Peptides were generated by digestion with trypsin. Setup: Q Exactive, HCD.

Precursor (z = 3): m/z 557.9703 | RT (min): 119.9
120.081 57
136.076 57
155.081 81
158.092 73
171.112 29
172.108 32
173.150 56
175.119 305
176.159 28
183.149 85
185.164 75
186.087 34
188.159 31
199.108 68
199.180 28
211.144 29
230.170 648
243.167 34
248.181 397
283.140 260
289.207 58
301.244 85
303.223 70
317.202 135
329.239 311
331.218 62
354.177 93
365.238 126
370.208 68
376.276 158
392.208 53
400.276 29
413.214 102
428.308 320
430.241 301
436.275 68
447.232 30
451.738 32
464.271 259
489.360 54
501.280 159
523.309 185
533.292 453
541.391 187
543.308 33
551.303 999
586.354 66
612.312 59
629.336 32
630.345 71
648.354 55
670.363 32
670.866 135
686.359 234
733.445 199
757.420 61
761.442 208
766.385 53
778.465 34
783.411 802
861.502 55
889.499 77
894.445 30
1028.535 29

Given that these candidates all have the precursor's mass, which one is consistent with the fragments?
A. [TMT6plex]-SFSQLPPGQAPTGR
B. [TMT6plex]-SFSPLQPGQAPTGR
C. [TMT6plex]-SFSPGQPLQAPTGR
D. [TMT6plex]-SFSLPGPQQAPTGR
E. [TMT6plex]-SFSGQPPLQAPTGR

B fits best.

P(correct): 0.99
Marked peaks: 120.081 imm. F, 155.081 int. PG, 158.092 y1-NH3, 171.112 int. PT-CO, 175.119 y1, 183.149 int. PL-CO, 186.087 int. GQ, 199.108 int. PT, 211.144 int. PL, 230.170 whole tag, 283.140 int. QPG, 289.207 a1, 317.202 b1, 354.177 int. PGQA, 392.208 y8++, 413.214 y4-NH3, 430.241 y4, 436.275 a2, 447.232 y9-H2O++, 464.271 b2, 501.280 y5, 523.309 a3, 533.292 b3-H2O, 551.303 b3, 612.312 y6-NH3, 629.336 y6, 630.345 b4-H2O, 648.354 b4, 686.359 y7, 733.445 a5, 761.442 b5, 766.385 y8-NH3, 783.411 y8, 861.502 a6, 889.499 b6, 894.445 y9-NH3